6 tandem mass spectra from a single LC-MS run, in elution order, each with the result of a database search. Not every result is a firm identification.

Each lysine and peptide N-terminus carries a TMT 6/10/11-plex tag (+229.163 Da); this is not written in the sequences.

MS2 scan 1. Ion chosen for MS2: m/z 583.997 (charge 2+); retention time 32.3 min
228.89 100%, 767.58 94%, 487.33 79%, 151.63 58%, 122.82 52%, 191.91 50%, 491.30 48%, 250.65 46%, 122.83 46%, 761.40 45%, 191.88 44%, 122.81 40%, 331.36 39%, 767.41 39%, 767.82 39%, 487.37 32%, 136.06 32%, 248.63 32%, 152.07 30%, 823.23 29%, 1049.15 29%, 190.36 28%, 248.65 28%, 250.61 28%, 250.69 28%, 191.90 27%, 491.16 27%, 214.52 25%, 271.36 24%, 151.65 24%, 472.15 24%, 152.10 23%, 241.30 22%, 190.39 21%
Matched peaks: none made
Proposed peptides: unknown

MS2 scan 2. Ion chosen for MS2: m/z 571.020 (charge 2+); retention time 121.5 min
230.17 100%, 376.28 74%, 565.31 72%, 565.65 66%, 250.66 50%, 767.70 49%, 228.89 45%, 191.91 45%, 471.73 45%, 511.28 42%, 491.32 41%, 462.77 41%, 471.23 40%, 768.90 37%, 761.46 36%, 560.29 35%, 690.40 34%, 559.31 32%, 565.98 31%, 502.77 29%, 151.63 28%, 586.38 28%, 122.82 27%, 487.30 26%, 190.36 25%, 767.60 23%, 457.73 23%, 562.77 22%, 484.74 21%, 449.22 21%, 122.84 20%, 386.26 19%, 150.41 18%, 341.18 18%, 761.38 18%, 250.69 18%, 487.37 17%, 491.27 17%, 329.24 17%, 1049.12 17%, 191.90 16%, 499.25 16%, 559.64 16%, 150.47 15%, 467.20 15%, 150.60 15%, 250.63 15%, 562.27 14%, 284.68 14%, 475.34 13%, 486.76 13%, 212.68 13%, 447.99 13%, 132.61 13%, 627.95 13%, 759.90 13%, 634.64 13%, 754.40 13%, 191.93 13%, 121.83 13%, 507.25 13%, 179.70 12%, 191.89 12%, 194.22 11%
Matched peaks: none made
Proposed peptides: none found

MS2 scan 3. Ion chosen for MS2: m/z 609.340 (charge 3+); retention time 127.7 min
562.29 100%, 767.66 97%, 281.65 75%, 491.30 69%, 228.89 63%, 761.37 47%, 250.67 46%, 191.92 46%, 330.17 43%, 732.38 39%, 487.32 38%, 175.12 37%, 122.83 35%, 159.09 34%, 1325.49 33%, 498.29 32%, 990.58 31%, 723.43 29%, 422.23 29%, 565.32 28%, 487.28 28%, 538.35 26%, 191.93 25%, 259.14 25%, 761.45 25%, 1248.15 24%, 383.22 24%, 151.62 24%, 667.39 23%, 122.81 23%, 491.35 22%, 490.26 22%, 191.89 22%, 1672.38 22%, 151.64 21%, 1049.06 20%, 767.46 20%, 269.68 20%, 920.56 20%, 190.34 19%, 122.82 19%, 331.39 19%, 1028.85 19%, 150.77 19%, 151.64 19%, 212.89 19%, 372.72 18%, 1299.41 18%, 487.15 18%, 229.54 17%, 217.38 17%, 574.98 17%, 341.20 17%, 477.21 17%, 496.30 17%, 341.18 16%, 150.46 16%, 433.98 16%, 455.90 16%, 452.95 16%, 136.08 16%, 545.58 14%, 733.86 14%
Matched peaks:
| m/z | ion |
|---|---|
| 562.29 | b3+ |
| 175.12 | y1+ |
| 498.29 | b3-CH4SO+ |
| 990.58 | y9-CH4SO+ |
| 723.43 | y6+ |
| 383.22 | y3+ |
| 496.30 | y4+ |
Proposed peptides:
  M(+15.99)ANPLAM(+15.99)LLNIHAR [70%]

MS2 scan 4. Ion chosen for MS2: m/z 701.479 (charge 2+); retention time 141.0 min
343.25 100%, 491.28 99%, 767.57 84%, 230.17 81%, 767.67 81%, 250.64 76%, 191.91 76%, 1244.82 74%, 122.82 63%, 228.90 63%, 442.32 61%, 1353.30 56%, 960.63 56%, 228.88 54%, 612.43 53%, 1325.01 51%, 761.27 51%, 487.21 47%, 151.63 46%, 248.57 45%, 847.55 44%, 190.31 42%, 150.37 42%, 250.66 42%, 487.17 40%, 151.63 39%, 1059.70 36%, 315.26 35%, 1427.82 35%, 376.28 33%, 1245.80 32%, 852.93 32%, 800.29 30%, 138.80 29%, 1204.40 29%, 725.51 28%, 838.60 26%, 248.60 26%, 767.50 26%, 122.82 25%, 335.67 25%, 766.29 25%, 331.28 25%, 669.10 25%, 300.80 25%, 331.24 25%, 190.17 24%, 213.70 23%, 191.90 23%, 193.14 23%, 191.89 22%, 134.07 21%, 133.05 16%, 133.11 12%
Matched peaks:
| m/z | ion |
|---|---|
| 343.25 | b1+ |
| 230.17 | intact tag |
| 442.32 | b2+ |
| 960.63 | y7+ |
| 612.43 | b4+ |
| 847.55 | y6+ |
| 1059.70 | y8+ |
| 315.26 | a1+ |
| 376.28 | y1+ |
| 725.51 | b5+ |
| 838.60 | b6+ |
Proposed peptides:
  IVLGLITSK [95%]

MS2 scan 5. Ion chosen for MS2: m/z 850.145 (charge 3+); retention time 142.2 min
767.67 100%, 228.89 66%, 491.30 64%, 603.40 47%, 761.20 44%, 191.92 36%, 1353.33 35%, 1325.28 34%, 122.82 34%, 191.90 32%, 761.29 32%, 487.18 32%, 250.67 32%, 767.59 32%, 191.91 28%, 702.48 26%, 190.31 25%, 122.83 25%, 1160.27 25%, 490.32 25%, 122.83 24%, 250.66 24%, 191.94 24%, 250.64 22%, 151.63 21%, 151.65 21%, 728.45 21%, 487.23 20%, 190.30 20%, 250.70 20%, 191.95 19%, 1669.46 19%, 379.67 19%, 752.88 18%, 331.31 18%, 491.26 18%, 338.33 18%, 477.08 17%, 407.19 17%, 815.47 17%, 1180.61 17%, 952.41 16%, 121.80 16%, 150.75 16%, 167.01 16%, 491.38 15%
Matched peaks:
| m/z | ion |
|---|---|
| 603.40 | y3+ |
| 702.48 | y4+ |
| 490.32 | y2+ |
| 728.45 | b6+ |
| 815.47 | b7+ |
Proposed peptides:
  GSALGISQDFNQGLTQVLNK [85%]

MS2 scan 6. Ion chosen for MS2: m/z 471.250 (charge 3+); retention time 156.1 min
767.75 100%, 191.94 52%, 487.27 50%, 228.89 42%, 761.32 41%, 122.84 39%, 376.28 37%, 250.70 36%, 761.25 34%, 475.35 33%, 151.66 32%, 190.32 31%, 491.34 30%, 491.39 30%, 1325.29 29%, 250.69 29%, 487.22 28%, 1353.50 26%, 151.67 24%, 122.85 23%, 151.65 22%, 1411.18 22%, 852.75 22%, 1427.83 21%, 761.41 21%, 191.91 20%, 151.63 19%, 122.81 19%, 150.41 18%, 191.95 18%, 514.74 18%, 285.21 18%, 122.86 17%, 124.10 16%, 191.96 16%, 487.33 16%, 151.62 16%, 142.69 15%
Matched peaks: none made
Proposed peptides: none found

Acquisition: Source organism: Lacticaseibacillus rhamnosus. The study compares the proteomes of naturally secreted extracellular vesicles (EVs) and artificially generated cell-derived vesicles (CDVs) from a water kefir isolate of Lactobacillus rhamnosus. The vesicle types were also compared in antioxidant and anti-inflammatory cell assays. Six samples were TMT 6-plex labelled and pooled into one LC-MS/MS run. Vesicles lysed in 8 M urea, reduced with DTT, alkylated with iodoacetamide, trypsin digested, C18 desalted, TMT 6-plex labelled and pooled; nano-LC on PepMap C18 50 cm, 180 min gradient, Orbitrap Exploris 480. Sample details: strain: BS-Pro-8 (KCTC 15876BP); material: bacterial vesicles (extracellular vesicles and cell-derived vesicles, pooled); method: TMT 6-plex, nano-LC C18, Orbitrap Exploris 480; tmt channels: extracellular vesicles and cell-derived vesicles. The digestion used trypsin. Fragmentation technique: HCD.